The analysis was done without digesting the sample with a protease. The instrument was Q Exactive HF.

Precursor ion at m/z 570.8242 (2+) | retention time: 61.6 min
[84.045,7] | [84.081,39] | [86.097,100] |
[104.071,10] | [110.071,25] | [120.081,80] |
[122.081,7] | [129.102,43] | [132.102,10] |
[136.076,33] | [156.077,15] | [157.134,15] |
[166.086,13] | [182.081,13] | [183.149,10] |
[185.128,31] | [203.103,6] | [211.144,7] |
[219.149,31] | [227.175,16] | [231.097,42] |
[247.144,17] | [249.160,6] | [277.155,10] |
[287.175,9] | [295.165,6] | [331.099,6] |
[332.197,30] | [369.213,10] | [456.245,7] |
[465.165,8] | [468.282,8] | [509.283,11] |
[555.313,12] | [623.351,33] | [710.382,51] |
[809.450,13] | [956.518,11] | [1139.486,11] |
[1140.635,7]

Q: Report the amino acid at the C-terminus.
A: Histidine, symbol H.

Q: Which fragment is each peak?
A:
mz,ion
156.077,y1
623.351,y6
710.382,y7
809.450,y8
956.518,y9
185.128,b2
332.197,b3
157.134,a2
1140.635,parent
219.149,internal FV-CO
247.144,internal FV
369.213,internal PSLA
468.282,internal PSLAV
86.097,imm(L/I)
110.071,imm(H)
120.081,imm(F)

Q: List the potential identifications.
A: LAFVSPSLAVH, very high

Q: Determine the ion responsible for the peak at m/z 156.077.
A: What appears at m/z 156.077 is y1, namely the last residue (H), charge 1+.

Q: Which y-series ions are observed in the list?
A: y1, y6, y7, y8 and y9.